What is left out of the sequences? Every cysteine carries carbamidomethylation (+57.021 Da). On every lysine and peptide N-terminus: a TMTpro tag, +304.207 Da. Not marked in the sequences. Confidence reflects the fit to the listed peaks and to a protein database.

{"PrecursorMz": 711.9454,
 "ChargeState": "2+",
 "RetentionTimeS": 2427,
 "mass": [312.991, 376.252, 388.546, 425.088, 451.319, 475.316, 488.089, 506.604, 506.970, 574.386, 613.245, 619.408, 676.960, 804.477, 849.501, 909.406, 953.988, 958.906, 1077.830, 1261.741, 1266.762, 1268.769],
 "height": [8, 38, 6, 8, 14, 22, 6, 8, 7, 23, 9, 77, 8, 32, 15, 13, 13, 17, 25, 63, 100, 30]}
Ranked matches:
1. AVVTEPAK: highly likely, 95%
Modified residues: only the fixed ones | Formula: C52[13C]14H113N11[15N]4O18 | Theoretical neutral mass: 1421.8739 Da | Matched intensity: 41% | Cleavages seen: 5 of 7 | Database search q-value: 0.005 | Species: Homo sapiens | Measured neutral mass: 1421.876 Da
Marked peaks: 376.252 b1 | 451.319 y1 | 475.316 b2 | 574.386 b3 | 619.408 y3 | 804.477 b5 | 849.501 y5

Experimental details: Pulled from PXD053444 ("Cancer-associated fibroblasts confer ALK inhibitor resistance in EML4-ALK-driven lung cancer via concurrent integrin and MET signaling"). Derived from Homo sapiens. Urea lysis, reduction/alkylation, Lys-C digestion, TMTpro 16-plex labelling, pooling, high-pH reversed-phase fractionation into 24 concatenated fractions; nanoLC C18 120-min gradient, Q Exactive HF-X, top-20 DDA. Recorded for this sample: run type: fraction series; extract: whole proteome (no phospho-enrichment); tmt channels: vehicle (DMSO) or ALK inhibitor (AL1), monoculture or coculture with fibroblasts, 4 replicates each; fraction: 14.